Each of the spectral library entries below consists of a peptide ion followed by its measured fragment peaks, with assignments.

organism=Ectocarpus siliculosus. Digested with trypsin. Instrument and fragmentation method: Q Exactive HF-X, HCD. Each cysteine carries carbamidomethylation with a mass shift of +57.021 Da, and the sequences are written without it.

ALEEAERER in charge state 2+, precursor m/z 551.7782
84.082	33
86.097	46 [imm L/I]
102.056	17 [imm E]
110.072	13
112.088	26 [imm R-NH3]
129.103	67
130.087	17
131.082	28
136.076	12
147.113	34
156.139	12
157.134	100 [a2]
159.077	33
175.120	89 [y1]
178.053	22
185.129	71 [b2]
215.266	13
216.195	12
230.636	16
243.135	13 [int. LE]
258.147	13
304.164	15 [y2]
314.172	15 [b3]
330.675	26 [y5 2+]
395.196	45 [y6 2+]
459.720	21 [y7 2+]
460.263	16 [y3]
488.244	18
516.261	22 [y8 2+]
534.272	12
542.772	14 [parent-H2O 2+]
543.275	24
572.275	13 [y4-NH3]
643.314	26 [y5-NH3]
772.366	30 [y6-NH3]
900.432	14 [y7-H2O]
901.398	45 [y7-NH3]
918.421	17 [y7]
928.435	26 [b8]
946.446	20
P(correct): 99%

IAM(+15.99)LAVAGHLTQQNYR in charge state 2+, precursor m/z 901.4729
175.119	10 [y1]
185.129	11 [b2]
261.127	7 [int. M(+15.99)L]
268.165	14 [b3-CH4SO]
332.164	50 [b3]
339.203	7
403.200	20 [int. AM(+15.99)LA]
438.271	7
445.248	12 [b4]
452.288	9 [b5-CH4SO]
488.291	8 [a5]
502.270	12
516.285	23 [b5]
551.356	10 [b6-CH4SO]
573.308	7
580.278	9 [y4]
594.299	7 [y10 2+]
615.353	9 [b6]
643.836	9 [y11 2+]
679.346	10 [y12 2+]
708.344	10 [y5]
735.895	9 [y13 2+]
765.868	6
777.415	11
809.396	37 [y6]
809.916	7
812.930	7 [y15-CH4SO 2+]
844.924	8 [y15 2+]
860.963	7
869.473	100 [parent-CH4SO 2+]
880.476	8 [b9]
892.461	7 [parent-H2O 2+]
892.957	10 [parent-NH3 2+]
922.474	24 [y7]
1059.531	26 [y8]
1116.554	67 [y9]
1187.592	80 [y10]
1286.662	47 [y11]
1357.697	28 [y12]
1470.785	11 [y13]
P(correct): 99%

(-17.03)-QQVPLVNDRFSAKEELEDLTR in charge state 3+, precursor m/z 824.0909
175.119	12 [y1]
183.149	16 [int. PL-CO]
211.144	10 [int. PL]
230.114	10
240.098	45 [b2]
268.166	8
311.172	16 [a3]
339.167	16 [b3]
359.156	9
389.251	15 [y3]
436.219	8 [b4]
488.284	11
504.278	8 [y4]
616.343	17
632.326	8
633.321	11 [y5]
705.702	7
711.373	64 [y18 3+]
729.427	14
746.404	14 [y6]
797.417	11 [y13 2+]
815.915	9
842.514	10
875.447	14 [y7]
911.953	24 [y15 2+]
927.995	7
961.487	28 [y16 2+]
989.547	13
1004.489	20 [y8]
1018.029	15 [y17 2+]
1021.568	8
1054.593	8
1058.043	11 [y18-NH3 2+]
1066.554	100 [y18 2+]
1101.586	8
1118.590	16
1155.639	12
1219.635	27
1226.676	7
1290.668	17
P(correct): 99%